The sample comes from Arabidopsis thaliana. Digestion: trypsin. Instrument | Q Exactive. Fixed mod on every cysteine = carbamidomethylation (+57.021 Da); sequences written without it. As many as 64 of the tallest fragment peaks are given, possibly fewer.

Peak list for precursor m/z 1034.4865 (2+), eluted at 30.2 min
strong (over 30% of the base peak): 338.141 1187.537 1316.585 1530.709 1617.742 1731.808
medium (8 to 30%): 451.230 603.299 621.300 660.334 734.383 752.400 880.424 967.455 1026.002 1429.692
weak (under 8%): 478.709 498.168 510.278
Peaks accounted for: y(6)+ 603.30, y(7)+ +G 660.33, y(9)+ +GY 880.42, y(10)+ +S 967.46, y(12)+ +GY 1187.54, y(13)+ +E 1316.59, y(15)+ +TI 1530.71, y(16)+ +S 1617.74, b(3)+ +AHE 338.14, b(4)+ +L 451.23, b(7)+ +STI 752.40, b(6)-H2O+ 621.30, b(7)-H2O+ 734.38
What it could be: {"AHELSTIEGYSGYGAEQGAK": 0.90}
Molecular formula: C89H134N24O33 | Mass error: +1.9 ppm | Bonds covered: 9 of 19 | Observed mass: 2066.958 Da